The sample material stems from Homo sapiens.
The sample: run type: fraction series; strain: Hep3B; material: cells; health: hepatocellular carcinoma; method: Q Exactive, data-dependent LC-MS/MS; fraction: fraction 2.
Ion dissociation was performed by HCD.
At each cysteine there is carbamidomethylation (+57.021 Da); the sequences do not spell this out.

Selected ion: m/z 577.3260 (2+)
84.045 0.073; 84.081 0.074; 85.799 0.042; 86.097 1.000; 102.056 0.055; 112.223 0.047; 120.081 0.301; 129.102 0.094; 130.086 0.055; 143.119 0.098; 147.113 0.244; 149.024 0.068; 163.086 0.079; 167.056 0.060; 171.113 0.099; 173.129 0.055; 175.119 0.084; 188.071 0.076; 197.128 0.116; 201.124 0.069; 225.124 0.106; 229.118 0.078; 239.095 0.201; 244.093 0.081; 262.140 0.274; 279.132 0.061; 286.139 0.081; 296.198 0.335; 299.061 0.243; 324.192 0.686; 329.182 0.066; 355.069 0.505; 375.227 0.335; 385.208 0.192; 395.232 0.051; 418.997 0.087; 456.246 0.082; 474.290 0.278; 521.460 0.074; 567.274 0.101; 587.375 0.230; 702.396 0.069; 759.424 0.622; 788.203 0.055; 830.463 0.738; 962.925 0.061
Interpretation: [-17.0265]-QLVAGDIVLDK [0.99]
Calculated mass: 1152.6390 Da
Precursor error: -1.4 ppm
Intensity explained: 73%
Protein match: AFG2-interacting ribosome maturation factor (AIRIM, Q9NX04)
Protein positions: 77-87
Neutral mass: 1152.637 Da
Fragment assignments:
| m/z | ion |
|---|---|
| 84.045 | a1 |
| 84.081 | immonium K-NH3 |
| 86.097 | immonium L/I |
| 129.102 | y1-H2O |
| 130.086 | y1-NH3 |
| 143.119 | internal VA-CO |
| 147.113 | y1 |
| 171.113 | internal VA |
| 197.128 | a2 |
| 201.124 | internal DI-CO |
| 225.124 | b2 |
| 229.118 | internal DI |
| 244.093 | internal AGD |
| 262.140 | y2 |
| 286.139 | internal GDI |
| 296.198 | a3 |
| 324.192 | b3 |
| 375.227 | y3 |
| 385.208 | internal GDIV |
| 395.232 | b4 |
| 474.290 | y4 |
| 567.274 | b6 |
| 587.375 | y5 |
| 702.396 | y6 |
| 759.424 | y7 |
| 830.463 | y8 |